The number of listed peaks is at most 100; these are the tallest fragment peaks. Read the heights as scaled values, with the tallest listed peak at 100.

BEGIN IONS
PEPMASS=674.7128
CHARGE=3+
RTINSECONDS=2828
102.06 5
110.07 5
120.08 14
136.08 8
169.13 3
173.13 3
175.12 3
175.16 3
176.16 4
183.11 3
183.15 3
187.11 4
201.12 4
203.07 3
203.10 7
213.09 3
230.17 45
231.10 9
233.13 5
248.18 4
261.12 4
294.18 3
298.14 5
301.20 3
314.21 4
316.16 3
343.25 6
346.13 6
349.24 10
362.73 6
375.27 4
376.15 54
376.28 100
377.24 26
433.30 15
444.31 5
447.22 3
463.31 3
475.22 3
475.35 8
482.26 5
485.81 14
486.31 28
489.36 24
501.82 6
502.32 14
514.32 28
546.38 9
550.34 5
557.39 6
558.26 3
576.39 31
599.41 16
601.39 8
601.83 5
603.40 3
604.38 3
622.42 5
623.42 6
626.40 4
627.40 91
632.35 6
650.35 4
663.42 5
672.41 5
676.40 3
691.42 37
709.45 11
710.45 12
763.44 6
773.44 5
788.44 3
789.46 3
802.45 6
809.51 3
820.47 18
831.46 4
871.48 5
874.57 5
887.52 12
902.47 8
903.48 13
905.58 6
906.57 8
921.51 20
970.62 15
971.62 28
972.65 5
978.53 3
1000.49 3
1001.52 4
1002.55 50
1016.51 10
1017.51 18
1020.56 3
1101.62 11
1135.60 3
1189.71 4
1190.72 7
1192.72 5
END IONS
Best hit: (+229.16)-LGNLPYDVTEDSIK(+229.16)
Probability correct: 99%
Chemical formula: C85[13C]8H150N18[15N]2O29
Calculated mass: 2021.1087 Da
Precursor mass error: +3.9 ppm
Share of listed intensity explained: 56%
Cleavages seen: 11 of 13
Assigned peaks:
ion	m/z
imm. E	102.06
imm. Y	136.08
int(VT-CO)	173.13
int(VT-H2O)	183.11
int(VT)	201.12
int(DS)	203.07
int(TE-CO)	203.10
int(TE-H2O)	213.09
intact tag	230.17
int(TE)	231.10
int(PY-CO)	233.13
int(PY)	261.12
b1	343.25
int(TED)	346.13
int(PYD)	376.15
y1	376.28
int(PYDV)	475.22
y2	489.36
b3	514.32
y3	576.39
a4	599.41
b4	627.40
y4	691.42
y5-H2O	802.45
y5	820.47
b6	887.52
y6	921.51
b7	1002.55
b8	1101.62
y8	1135.60

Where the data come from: Sampled organism(s): Rattus norvegicus. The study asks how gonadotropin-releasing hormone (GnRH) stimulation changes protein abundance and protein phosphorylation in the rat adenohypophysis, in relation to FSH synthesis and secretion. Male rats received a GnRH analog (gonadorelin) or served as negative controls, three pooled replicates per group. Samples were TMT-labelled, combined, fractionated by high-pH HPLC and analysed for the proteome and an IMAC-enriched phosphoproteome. Sample details: material: adenohypophysis; multiplexed conditions: negative control and GnRH (gonadorelin) treated. The digestion used trypsin. Precursors were fragmented using HCD; instrument: Q Exactive HF.